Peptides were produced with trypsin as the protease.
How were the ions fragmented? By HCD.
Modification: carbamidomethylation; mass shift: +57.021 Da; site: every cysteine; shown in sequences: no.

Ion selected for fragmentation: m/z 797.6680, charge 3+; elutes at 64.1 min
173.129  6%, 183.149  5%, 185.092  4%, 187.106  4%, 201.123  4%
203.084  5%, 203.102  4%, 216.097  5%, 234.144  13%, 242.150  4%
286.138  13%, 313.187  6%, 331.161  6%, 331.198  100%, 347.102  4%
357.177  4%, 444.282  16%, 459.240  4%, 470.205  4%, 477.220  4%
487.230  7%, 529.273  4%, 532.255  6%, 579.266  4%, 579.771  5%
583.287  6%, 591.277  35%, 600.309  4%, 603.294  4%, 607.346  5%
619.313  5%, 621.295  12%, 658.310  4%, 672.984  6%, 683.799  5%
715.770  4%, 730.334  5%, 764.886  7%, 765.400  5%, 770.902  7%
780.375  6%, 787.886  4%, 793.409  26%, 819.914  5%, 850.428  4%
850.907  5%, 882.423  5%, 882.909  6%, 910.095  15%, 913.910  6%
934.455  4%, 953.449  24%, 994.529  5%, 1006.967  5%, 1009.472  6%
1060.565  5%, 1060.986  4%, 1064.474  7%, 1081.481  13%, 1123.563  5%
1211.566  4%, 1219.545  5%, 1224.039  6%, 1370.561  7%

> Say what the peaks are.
[(185.092, "internal PS"), (203.084, "b2"), (234.144, "y2"), (313.187, "y3-18"), (331.198, "y3"), (347.102, "internal CGE"), (444.282, "y4"), (459.240, "a5"), (470.205, "b5-17"), (477.220, "y8(2+)"), (487.230, "b5"), (532.255, "y9-18(2+)"), (583.287, "b6-17"), (600.309, "b6"), (607.346, "y5"), (730.334, "b7-17"), (793.409, "y7"), (953.449, "y8"), (1064.474, "y9-17"), (1081.481, "y9"), (1370.561, "y11")]

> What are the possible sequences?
{"MANGLIM(ox)NCCEQCGEYLPSK": 0.99}